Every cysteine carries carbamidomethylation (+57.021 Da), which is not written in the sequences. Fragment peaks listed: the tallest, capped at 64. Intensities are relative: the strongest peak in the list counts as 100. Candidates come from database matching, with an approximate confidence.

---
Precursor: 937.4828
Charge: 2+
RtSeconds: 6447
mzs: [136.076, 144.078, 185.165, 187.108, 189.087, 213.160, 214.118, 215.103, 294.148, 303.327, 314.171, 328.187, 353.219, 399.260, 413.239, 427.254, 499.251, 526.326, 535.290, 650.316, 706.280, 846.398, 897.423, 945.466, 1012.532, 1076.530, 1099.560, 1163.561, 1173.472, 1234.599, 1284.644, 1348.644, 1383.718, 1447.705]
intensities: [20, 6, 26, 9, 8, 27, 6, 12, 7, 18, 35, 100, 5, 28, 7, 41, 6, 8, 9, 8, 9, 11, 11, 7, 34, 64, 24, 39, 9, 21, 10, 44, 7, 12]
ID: IVDVVNASPETVDQLM(+15.99)K
Estimated confidence: secure, 99%
Modified residues: oxidation on M16; Formula: C80H136N20O29S; Error: +0.4 ppm; Matched intensity: 84%; Cleavages seen: 10 of 16; Residues whose order the peaks leave open: I1-V2, P9-V12, Q14-L15, M16-K17
Peak annotations: 185.17: a2; 187.11: int. VD-CO; 213.16: b2; 214.12: int. VN; 215.10: int. VD; 294.15: y2; 314.17: int. VDV; 328.19: b3; 399.26: a4; 413.24: int. VDVV; 427.25: b4; 526.33: b5; 535.29: y4; 650.32: y5; 1012.53: y9-CH4SO; 1076.53: y9; 1099.56: y10-CH4SO; 1163.56: y10; 1234.60: y11; 1284.64: y12-CH4SO; 1348.64: y12; 1383.72: y13-CH4SO; 1447.71: y13

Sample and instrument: The sample derives from Nautilia sp. PV-1. Experimental condition: strain: PV-1; material: cells; genome: NZ_CP026530. Protein digestion was performed with trypsin. Instrument used: Q Exactive HF.